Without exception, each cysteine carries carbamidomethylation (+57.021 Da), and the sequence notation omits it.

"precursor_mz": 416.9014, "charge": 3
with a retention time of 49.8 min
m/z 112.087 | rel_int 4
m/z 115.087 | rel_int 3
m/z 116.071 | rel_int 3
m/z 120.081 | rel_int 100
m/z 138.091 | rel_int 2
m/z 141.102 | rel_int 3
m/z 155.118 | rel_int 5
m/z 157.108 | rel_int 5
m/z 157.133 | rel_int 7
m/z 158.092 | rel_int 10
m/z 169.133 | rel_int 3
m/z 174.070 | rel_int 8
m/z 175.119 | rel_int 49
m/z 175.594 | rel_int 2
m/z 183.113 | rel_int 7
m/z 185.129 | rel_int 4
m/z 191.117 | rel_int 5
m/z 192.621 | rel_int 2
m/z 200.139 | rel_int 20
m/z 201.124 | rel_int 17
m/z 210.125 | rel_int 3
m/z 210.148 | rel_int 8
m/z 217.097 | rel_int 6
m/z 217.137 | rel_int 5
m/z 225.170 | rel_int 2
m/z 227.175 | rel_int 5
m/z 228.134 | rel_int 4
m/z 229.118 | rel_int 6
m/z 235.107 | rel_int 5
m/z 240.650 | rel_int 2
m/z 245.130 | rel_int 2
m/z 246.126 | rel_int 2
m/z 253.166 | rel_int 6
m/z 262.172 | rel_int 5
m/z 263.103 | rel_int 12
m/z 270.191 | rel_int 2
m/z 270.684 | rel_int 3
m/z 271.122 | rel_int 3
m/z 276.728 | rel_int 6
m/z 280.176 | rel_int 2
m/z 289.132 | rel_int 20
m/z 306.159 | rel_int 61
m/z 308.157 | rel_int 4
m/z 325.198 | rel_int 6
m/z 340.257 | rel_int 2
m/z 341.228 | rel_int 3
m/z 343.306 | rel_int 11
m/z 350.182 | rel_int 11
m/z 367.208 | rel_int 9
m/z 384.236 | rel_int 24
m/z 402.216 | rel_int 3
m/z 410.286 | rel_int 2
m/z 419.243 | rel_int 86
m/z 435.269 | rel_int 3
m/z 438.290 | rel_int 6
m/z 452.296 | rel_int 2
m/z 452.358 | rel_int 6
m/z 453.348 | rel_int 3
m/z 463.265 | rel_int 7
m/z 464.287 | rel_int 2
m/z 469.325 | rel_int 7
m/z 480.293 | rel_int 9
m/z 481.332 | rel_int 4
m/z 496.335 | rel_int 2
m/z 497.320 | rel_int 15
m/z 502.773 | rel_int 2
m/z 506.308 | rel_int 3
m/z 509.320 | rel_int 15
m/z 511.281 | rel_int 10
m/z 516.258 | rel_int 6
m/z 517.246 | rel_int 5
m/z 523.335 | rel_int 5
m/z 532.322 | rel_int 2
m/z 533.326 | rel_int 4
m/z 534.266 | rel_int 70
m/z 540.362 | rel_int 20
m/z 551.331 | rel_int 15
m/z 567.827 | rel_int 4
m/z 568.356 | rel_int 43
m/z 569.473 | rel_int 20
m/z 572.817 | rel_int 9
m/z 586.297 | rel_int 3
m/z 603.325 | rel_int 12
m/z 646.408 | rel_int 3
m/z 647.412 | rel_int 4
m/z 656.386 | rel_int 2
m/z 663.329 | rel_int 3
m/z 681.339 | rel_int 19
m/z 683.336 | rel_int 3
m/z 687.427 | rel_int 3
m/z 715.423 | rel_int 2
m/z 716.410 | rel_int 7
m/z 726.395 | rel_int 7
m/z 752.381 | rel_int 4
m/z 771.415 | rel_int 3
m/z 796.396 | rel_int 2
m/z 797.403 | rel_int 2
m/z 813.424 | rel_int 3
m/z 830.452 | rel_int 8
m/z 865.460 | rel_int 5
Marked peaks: y1 +R = 175.119, y2 +M = 306.159, y3 +I = 419.243, y3++ = 210.125, y4 +D = 534.266, y5 +F = 681.339, y6 +A = 752.381, y7 +L = 865.460, y8++ +R = 511.281, y9++ +L = 567.827, b2 +NL = 228.134, b3 +R = 384.236, b3++ = 192.621, b4 +L = 497.320, b5 +A = 568.356, b6 +F = 715.423, b7 +D = 830.452, y1-H2O = 157.108, y1-NH3 = 158.092, y2-NH3 = 289.132, y3-NH3 = 402.216, y4-H2O = 516.258, y4-NH3 = 517.246, y5-H2O = 663.329, y8-NH3++ = 502.773, b3-NH3 = 367.208, b4-NH3 = 480.293, b4-NH3++ = 240.650, b5-NH3 = 551.331, b7-NH3 = 813.424, b8-H2O++ = 463.265, a2 = 200.139, a4 = 469.325, a5 = 540.362, a6 = 687.427, internal LA-CO = 157.133, internal LA = 185.129, internal DI-CO = 201.124, internal IM-CO = 217.137, internal DI = 229.118, internal FD-CO = 235.107, internal IM = 245.130, internal FD = 263.103, internal LR = 270.191, internal RLA = 341.228, imm. R-NH3 = 112.087, imm. F = 120.081
Match: NLRLAFDIMR (99%)
Mods: none
Chemical formula: C55H93N17O14S
Theoretical neutral mass: 1247.6809 Da
Explained intensity: 74%
Bonds covered: 9 of 9
Taxon: Homo sapiens
Measured neutral mass: 1247.682 Da
Stretches of unproven order: none

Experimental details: Sample origin: Homo sapiens. Proteolysis: trypsin. MS2 fragmentation method: HCD.